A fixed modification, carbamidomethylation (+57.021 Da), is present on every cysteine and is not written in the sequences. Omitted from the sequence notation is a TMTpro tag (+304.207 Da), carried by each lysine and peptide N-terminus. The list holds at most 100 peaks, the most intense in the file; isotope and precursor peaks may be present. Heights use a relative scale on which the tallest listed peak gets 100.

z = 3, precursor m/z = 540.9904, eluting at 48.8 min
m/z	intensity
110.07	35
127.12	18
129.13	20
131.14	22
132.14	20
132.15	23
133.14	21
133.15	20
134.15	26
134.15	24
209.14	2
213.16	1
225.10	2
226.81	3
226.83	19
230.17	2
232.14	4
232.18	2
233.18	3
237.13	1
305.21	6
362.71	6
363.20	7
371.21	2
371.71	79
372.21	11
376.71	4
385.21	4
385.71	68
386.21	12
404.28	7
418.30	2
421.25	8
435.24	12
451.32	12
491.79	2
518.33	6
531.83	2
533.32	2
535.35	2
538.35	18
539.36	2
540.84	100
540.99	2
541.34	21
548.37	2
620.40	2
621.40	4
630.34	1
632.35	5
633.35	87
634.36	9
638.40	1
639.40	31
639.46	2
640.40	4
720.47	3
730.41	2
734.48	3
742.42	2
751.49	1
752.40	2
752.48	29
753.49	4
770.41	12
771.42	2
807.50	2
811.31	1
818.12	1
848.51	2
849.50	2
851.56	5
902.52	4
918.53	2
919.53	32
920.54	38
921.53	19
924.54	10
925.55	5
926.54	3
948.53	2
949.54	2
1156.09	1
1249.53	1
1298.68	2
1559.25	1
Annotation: 451.32 [y1+ +K] | 538.35 [y2+ +S] | 639.40 [y3+ +T] | 752.48 [y4+ +L] | 851.56 [y5+ +V] | 404.28 [b1+ +V] | 518.33 [b2+ +N] | 633.35 [b3+ +D] | 770.41 [b4+ +H] | 385.71 [b4++] | 435.24 [b5++ +V] | 491.79 [b6++ +L] | 621.40 [y3-H2O+] | 734.48 [y4-H2O+] | 752.40 [b4-H2O+] | 376.71 [b4-H2O++] | 742.42 [a4+] | 540.99 [precursor+++] | 209.14 [int(HV-CO)] | 213.16 [int(VL)] | 237.13 [int(HV)] | 110.07 [immonium H] | 305.21 [intact tag] | 127.12 [reporter ion] | 129.13 [reporter ion] | 131.14 [reporter ion] | 132.14 [reporter ion] | 132.15 [reporter ion] | 133.14 [reporter ion] | 133.15 [reporter ion] | 134.15 [reporter ion] | 134.15 [reporter ion] | 386.21 [b4++ isotope] | 539.36 [y2+ isotope] | 634.36 [b3+ isotope] | 640.40 [y3+ isotope] | 753.49 [y4+ isotope] | 771.42 [b4+ isotope]
Proposed peptides:
* VNDHVLTSK (firm)
Modifications: only the fixed ones; Monoisotopic mass: 1619.9492 Da; Bonds covered: 8 of 8; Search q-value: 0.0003; Protein match: peptidylprolyl isomerase (ppiC, Q6MRQ6); Protein positions: 38-46; Taxon: Bdellovibrio bacteriovorus; Residues whose order the peaks leave open: none

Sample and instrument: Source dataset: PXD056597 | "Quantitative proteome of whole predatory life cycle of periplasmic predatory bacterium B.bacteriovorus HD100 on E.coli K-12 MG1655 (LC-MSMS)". Sampled organism(s): Bdellovibrio bacteriovorus HD100. Sample conditions: strain: HD100 and K-12 MG1655; material: cell pellet; genotype: wild type; medium: Ca/HEPES buffer. Proteins were proteolysed with trypsin. Recorded on Orbitrap Fusion Lumos.